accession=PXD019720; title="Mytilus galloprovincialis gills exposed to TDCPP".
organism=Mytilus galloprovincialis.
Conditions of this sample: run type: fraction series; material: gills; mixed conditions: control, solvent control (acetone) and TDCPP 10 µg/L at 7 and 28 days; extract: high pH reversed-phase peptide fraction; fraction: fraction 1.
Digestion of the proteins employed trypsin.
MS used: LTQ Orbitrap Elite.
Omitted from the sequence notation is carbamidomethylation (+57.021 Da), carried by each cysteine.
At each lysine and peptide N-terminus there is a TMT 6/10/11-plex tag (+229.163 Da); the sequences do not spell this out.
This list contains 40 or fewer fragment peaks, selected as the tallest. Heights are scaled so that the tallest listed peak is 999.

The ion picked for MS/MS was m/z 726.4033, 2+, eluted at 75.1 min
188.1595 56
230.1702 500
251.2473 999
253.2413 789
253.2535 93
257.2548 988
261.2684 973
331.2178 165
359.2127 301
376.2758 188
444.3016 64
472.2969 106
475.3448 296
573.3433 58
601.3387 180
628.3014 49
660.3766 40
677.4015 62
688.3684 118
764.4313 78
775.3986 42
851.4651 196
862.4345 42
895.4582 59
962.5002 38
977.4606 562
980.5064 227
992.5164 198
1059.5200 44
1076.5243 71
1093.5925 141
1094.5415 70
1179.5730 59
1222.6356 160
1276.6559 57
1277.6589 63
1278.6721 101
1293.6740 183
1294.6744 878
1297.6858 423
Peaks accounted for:
* 376.2758 = y1
* 475.3448 = y2
* 677.4015 = y4
* 764.4313 = y5
* 851.4651 = y6
* 980.5064 = y7
* 1093.5925 = y8
* 359.2127 = b1
* 472.2969 = b2
* 601.3387 = b3
* 688.3684 = b4
* 775.3986 = b5
* 862.4345 = b6
* 977.4606 = b7
* 1076.5243 = b8
* 660.3766 = y4-17
* 962.5002 = y7-18
* 331.2178 = a1
* 444.3016 = a2
* 573.3433 = a3
* 230.1702 = tag ion
Top candidate: ELESSSDVK (confidence 99%)
Mods: only the fixed ones | Elemental formula: C56[13C]8H108N12[15N]2O23 | Monoisotopic mass: 1450.7921 Da | Error: -0.0 ppm | Bond coverage: 8 of 8 | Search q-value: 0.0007 | Measured neutral mass: 1450.792 Da | Order not shown by the fragments: none